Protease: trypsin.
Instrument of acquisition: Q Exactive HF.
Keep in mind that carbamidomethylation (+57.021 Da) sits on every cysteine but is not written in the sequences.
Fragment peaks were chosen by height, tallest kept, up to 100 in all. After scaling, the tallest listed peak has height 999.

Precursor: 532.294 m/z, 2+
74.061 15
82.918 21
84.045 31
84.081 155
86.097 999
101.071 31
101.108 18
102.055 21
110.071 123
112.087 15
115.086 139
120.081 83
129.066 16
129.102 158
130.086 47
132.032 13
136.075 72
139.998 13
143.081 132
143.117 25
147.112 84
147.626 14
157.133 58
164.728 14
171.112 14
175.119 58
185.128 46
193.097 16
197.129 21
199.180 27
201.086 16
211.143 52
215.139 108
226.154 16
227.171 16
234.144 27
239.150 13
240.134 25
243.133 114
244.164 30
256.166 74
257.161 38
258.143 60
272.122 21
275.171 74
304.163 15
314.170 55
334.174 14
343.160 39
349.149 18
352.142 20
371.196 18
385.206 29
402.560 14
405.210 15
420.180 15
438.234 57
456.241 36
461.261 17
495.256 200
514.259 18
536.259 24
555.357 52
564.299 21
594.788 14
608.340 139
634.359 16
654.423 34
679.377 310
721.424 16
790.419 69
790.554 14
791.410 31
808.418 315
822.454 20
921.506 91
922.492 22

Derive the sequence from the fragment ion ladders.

A precursor at m/z 532.294 with charge 2+ means a neutral mass of 1062.573 Da.

The y ions, taken from the C-terminus, build up from water plus a proton (19.018):
y1 147.112: +128.094 = K
y2 275.171: +128.059 = Q
y3 438.234: +163.063 = Y
y4 495.256: +57.022 = G
y5 608.340: +113.084 = L/I
y6 679.377: +71.037 = A
y7 808.418: +129.041 = E
y8 921.506: +113.088 = L/I
MH+ - last y ion: 142.07 = maybe A + A

Reading the b ions from the N-terminus, with a proton (1.007) as the start:
b2 143.081: +142.074 = maybe A + A
b3 256.166: +113.085 = L/I
b4 385.206: +129.040 = E
b5 456.241: +71.035 = A

Reading, N- to C-terminus: <142.074>LEALGYQK (unresolved stretches are given as masses). Each L may be isoleucine.

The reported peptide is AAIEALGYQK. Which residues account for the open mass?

142.074 Da is AA, whose residues add up to 142.074.
Whole peptide: calculated 1062.571 Da, measured 1062.573.

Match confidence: 99%
Explained peaks: {"86.097": "imm. L/I", "808.418": "y7+", "679.377": "y6+", "495.256": "y4+", "129.102": "y1-H2O+", "84.081": "imm. K-NH3", "608.340": "y5+", "115.086": "a2+", "143.081": "b2+", "243.133": "internal IE", "215.139": "internal IE-CO", "921.506": "y8+", "147.112": "y1+", "256.166": "b3+", "275.171": "y2+", "136.075": "imm. Y", "258.143": "y2-NH3+", "157.133": "internal AI-CO", "438.234": "y3+", "314.170": "internal AIE", "130.086": "y1-NH3+", "185.128": "internal AI", "257.161": "y2-H2O+", "456.241": "b5+", "84.045": "imm. E-H2O", "101.071": "imm. Q", "385.206": "b4+", "143.117": "internal LG-CO", "102.055": "imm. E", "101.108": "imm. K", "349.149": "internal GYQ", "461.261": "y8++", "201.086": "internal EA", "405.210": "internal ALGY", "171.112": "internal LG", "334.174": "internal LGY"}